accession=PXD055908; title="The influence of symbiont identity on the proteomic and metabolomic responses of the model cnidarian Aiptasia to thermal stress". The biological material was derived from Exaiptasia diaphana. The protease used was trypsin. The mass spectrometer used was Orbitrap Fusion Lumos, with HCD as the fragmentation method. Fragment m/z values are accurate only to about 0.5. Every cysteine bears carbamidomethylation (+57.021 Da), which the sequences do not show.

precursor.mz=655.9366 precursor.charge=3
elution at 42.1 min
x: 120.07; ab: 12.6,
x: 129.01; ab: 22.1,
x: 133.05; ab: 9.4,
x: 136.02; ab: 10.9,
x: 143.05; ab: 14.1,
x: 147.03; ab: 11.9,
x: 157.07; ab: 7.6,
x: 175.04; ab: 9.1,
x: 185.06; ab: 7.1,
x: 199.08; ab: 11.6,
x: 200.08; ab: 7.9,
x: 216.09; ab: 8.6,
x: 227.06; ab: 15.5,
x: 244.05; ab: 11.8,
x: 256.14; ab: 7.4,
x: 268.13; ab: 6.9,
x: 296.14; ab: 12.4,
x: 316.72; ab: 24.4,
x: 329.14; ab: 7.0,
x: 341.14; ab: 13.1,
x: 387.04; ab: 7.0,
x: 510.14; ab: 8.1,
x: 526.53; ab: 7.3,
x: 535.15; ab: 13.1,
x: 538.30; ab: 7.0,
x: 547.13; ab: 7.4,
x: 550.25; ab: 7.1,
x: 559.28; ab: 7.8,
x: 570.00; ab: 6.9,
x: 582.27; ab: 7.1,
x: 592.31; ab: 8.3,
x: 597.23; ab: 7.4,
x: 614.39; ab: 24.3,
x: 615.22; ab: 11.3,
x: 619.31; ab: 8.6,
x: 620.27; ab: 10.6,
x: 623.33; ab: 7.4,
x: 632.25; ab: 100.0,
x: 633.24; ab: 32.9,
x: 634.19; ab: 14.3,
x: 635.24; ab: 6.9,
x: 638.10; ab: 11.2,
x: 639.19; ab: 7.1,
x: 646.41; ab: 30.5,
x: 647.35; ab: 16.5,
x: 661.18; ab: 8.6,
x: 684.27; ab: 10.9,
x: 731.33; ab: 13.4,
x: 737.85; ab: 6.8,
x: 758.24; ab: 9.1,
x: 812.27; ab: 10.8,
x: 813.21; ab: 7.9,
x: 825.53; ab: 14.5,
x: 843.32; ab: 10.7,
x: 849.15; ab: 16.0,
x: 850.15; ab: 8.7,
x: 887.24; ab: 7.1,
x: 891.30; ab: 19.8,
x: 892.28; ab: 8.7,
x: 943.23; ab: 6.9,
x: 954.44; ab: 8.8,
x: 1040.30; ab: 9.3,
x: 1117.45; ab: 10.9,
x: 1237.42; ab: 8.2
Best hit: TSPDQCCPECVPTCVR
Assignment confidence: 90%
Chemical formula: C76H124N24O29S4
Monoisotopic mass: 1964.7849 Da
Matched intensity: 38%
From protein: CTCK domain-containing protein (A0A913YBE3)
Taxon: Exaiptasia diaphana
Neutral mass: 1964.788 Da
Order taken from the database: T1-C7, P8-E9, T13-V15
Identified fragments: 632.25 (y5), 633.24 (y5 isotope), 316.72 (y5++), 891.30 (y7), 849.15 (b7), 731.33 (y6), 535.15 (y4), 1117.45 (y9), 175.04 (y1), 850.15 (b7 isotope), 892.28 (y7 isotope), 661.18 (a6), 559.28 (y9++), 157.07 (y1-H2O), 256.14 (y2-H2O), 887.24 (b15-H2O++), 550.25 (y9-H2O++), 538.30 (b9++)